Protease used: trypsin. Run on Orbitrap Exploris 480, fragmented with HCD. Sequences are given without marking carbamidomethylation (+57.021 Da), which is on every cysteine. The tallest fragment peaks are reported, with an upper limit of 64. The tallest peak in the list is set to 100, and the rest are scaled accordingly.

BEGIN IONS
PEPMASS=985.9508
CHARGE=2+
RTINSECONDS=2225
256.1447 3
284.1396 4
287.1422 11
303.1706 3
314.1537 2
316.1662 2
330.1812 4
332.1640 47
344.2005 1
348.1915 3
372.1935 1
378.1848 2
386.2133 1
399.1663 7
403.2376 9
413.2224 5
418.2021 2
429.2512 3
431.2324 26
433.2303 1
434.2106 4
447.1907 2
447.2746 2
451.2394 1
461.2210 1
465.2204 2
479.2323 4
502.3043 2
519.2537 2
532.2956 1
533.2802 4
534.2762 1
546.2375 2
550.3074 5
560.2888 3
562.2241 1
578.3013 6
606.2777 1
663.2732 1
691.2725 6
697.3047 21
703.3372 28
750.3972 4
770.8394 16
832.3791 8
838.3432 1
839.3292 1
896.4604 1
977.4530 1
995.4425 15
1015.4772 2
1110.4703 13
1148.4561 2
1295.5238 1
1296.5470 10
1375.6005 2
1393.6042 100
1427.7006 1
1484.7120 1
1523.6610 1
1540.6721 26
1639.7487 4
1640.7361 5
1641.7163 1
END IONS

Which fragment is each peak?
418.20 [y4], 519.25 [y5 +T], 703.34 [y7 +PS], 832.38 [y8 +E], 995.44 [y9 +Y], 1110.47 [y10 +D], 1296.55 [y11 +W], 1393.60 [y12 +P], 697.30 [y12++], 1540.67 [y13 +F], 770.84 [y13++], 1639.75 [y14 +V], 332.16 [b3 +SLM], 431.23 [b4 +V], 578.30 [b5 +F], 1375.60 [y12-H2O], 314.15 [b3-H2O], 413.22 [b4-H2O], 560.29 [b5-H2O], 403.24 [a4], 550.31 [a5], 256.14 [int(PW-CO)], 284.14 [int(PW)], 344.20 [int(LMV)], 378.18 [int(MVF)], 399.17 [int(PWD)], 546.24 [int(FPWD)], 691.27 [int(PWDYE)]

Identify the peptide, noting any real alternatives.
SLMVFPWDYEPSTGDAR
Posterior probability: 0.99

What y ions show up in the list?
y4, y5, y7, y8, y9, y10, y11, y12, y13 and y14.

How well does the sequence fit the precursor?
The calculated m/z equals 985.9513; accordingly, the error equals -0.5 ppm.

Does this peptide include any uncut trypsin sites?
Count: 0.

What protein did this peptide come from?
Phosphoribosyl transferase domain protein (MXAN_1075, Q1DDD8), residues 221 to 237.